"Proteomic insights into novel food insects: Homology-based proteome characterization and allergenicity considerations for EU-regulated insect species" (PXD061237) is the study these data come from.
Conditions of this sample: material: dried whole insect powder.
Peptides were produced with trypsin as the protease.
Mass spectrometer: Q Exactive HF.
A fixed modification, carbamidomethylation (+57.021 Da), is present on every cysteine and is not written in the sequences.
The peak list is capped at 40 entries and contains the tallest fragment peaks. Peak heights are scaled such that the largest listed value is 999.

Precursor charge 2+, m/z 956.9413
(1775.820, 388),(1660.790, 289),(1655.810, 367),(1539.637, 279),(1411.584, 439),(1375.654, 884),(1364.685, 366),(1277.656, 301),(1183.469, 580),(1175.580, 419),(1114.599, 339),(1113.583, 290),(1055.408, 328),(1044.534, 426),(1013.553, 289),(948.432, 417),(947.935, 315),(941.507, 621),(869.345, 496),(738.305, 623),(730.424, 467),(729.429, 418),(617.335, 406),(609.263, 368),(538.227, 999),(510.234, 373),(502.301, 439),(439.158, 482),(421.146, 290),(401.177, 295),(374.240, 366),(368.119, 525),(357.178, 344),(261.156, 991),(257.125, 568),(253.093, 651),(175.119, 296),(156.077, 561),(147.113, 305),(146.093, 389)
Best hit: HN(+0.98)DAVAEMGEQIDQLNK
Assignment confidence: secure, 98%
Modified residues: deamidation on N2
Elemental formula: C78H125N23O31S
Error: +2.5 ppm
Matched intensity: 67%
Bonds covered: 14 of 16
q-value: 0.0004
Neutral mass: 1911.868 Da
Residues the ladder does not order: G9-E10, I12-D13
Fragment assignments: b5 = 538.227 | y2 = 261.156 | y12 = 1375.654 | b2 = 253.093 | b7 = 738.305 | b11 = 1183.469 | b3 = 368.119 | b8 = 869.345 | b4 = 439.158 | b13 = 1411.584 | y4 = 502.301 | y9 = 1044.534 | y10 = 1175.580 | parent-NH3^2 = 948.432 | y16 = 1775.820 | a5 = 510.234 | b6 = 609.263 | y3 = 374.240 | int(QID) = 357.178 | b10 = 1055.408 | parent-H2O^2 = 947.935 | y1 = 147.113 | b4-H2O = 421.146 | y15 = 1660.790 | b14 = 1539.637